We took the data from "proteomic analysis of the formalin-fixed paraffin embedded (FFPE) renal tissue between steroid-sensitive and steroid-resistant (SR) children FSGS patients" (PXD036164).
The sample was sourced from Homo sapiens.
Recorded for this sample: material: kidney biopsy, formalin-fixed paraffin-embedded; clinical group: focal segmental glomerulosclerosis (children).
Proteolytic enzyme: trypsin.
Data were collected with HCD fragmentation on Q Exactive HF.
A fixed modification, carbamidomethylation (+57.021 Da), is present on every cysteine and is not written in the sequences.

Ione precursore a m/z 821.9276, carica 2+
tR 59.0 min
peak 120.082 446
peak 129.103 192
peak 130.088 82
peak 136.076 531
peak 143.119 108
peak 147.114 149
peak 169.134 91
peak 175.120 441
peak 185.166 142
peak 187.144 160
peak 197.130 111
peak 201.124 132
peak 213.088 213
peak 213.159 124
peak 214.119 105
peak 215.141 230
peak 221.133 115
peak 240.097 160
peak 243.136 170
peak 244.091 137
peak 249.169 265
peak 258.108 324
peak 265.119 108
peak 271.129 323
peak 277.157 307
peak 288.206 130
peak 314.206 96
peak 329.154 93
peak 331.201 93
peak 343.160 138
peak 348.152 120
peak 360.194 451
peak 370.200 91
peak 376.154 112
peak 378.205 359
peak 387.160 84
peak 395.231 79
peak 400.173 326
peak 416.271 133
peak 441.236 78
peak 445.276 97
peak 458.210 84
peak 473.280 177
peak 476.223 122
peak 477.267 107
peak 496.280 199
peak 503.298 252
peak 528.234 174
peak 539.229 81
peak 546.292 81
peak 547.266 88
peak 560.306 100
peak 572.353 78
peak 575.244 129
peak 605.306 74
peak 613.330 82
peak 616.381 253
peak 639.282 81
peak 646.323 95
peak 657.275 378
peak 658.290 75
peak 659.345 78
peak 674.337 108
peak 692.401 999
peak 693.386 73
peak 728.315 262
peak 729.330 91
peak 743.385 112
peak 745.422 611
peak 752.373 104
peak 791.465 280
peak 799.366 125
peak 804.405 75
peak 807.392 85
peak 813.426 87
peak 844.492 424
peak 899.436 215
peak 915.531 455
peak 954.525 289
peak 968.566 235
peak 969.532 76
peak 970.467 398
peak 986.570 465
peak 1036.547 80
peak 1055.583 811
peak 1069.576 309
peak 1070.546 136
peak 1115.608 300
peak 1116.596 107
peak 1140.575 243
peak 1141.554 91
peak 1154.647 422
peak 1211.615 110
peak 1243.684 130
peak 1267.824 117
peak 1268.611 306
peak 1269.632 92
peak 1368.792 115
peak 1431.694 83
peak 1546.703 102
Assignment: (fo)-EIEQEAAVELSQLR, probability 0.90
Mods: formylation on the N-terminus
Chemical formula: C69H115N19O27
Theoretical neutral mass: 1641.8210 Da
Explained intensity: 28%
Cleavages seen: 11 of 13
From protein: Cytochrome b-c1 complex subunit Rieske, mitochondrial (UQCRFS1, P47985)
Measured neutral mass: 1641.841 Da
Fragment assignments: 175.12: y1 | 243.14: a2 | 271.13: b2 | 288.21: y2 | 400.17: b3 | 503.30: y4 | 528.23: b4 | 613.33: y11-H2O^2 | 616.38: y5 | 657.28: b5 | 728.32: b6 | 745.42: y6 | 844.49: y7 | 915.53: y8 | 968.57: y9-H2O | 969.53: y9-NH3 | 986.57: y9 | 1115.61: y10 | 1243.68: y11